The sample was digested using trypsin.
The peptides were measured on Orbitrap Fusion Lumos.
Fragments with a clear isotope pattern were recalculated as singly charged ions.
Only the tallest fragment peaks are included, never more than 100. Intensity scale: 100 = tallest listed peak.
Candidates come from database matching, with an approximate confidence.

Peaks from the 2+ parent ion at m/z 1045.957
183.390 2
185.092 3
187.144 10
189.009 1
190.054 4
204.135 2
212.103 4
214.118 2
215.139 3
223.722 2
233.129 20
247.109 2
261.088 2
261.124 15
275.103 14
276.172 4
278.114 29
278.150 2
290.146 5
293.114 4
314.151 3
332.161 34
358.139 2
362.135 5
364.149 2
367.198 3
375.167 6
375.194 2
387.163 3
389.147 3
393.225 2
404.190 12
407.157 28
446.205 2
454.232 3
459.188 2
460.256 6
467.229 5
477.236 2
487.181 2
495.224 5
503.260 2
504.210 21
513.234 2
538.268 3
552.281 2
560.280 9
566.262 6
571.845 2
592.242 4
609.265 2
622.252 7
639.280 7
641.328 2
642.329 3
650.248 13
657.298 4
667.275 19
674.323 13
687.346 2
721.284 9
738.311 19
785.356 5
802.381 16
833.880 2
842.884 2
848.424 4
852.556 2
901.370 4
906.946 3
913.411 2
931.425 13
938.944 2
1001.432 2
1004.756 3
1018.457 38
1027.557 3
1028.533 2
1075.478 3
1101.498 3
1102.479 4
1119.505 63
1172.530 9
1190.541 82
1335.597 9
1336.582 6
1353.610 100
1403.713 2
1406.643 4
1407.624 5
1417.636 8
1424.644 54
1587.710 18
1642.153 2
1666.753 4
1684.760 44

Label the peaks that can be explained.
290.146 is y2; 404.190 is y3; 503.260 is y4; 560.280 is y5; 674.323 is y6; 802.381 is y7; 931.425 is y8; 1018.457 is y9; 1119.505 is y10; 1190.541 is y11; 1353.610 is y12; 1424.644 is y13; 1587.710 is y14; 1684.760 is y15; 842.884 is y15^2; 293.114 is b2; 407.157 is b3; 504.210 is b4; 667.275 is b5; 738.311 is b6; 901.370 is b7; 387.163 is y3-17; 657.298 is y6-17; 785.356 is y7-17; 913.411 is y8-18; 1001.432 is y9-17; 1101.498 is y10-18; 1102.479 is y10-17; 1172.530 is y11-18; 1335.597 is y12-18; 1336.582 is y12-17; 1406.643 is y13-18; 1407.624 is y13-17; 1666.753 is y15-18; 833.880 is y15-18^2; 275.103 is b2-18; 389.147 is b3-18; 487.181 is b4-17; 650.248 is b5-17; 721.284 is b6-17; 639.280 is a5; 212.103 is int(NP); 214.118 is int(VN); 233.129 is int(PY-28); 261.124 is int(PY); 278.114 is int(YN); 332.161 is int(PYA); 375.167 is int(YNP); 446.205 is int(NPYA); 459.188 is int(SEQN); 495.224 is int(PYAY); 566.262 is int(PYAYA)

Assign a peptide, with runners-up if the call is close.
(ac)-SYNPYAYATSEQNGVNDR, secure

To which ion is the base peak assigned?
Identity of m/z 1353.610: y12 - the last 12 residues (YATSEQNGVNDR), charge 1+.

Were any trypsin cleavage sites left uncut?
It has none.

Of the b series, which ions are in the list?
b2, b3, b4, b5, b6 and b7.

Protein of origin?
Protein transport protein YIF1 (YIF1, P53845), residues 2 to 19.